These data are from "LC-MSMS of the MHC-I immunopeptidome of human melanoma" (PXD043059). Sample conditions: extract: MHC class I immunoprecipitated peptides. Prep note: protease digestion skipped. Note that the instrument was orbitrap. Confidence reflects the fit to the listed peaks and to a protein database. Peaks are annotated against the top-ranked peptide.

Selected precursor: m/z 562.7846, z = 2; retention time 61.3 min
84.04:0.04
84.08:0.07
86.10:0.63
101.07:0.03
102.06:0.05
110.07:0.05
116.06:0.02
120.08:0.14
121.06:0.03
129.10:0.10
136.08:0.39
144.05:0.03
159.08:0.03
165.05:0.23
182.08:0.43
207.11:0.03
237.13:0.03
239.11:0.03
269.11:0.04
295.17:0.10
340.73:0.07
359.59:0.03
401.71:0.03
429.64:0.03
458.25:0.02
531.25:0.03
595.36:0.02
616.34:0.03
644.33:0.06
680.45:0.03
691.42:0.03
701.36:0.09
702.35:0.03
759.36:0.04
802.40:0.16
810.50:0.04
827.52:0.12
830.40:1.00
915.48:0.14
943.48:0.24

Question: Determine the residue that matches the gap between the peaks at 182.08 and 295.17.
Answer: The spacing of 113.09 matches leucine or isoleucine (L/I), whose residue mass is 113.08.

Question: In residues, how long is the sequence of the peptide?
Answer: Its length is 10 residues.

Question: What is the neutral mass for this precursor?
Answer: It comes to 1123.555 Da, via (m/z − 1.00728) × 2.

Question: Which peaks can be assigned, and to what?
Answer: {"830.40": "b8+", "86.10": "immonium L/I", "182.08": "y1+", "136.08": "immonium Y", "943.48": "b9+", "802.40": "a8+", "915.48": "a9+", "295.17": "y2+", "701.36": "b7+", "644.33": "b6+", "102.06": "immonium E", "84.04": "immonium E-H2O", "616.34": "a6+", "159.08": "b2+", "531.25": "b5+"}

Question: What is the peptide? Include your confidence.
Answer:
1) ASERSLGELY | firm

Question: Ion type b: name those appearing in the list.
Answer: b2, b5, b6, b7, b8 and b9.

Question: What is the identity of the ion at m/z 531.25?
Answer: The signal at m/z 531.25 is annotated b5+: the first 5 residues (ASERS), charge 1+.

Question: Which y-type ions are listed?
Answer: y1 and y2.

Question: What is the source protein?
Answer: Methionine--tRNA ligase, mitochondrial (MARS2, Q96GW9), residues 543 to 552.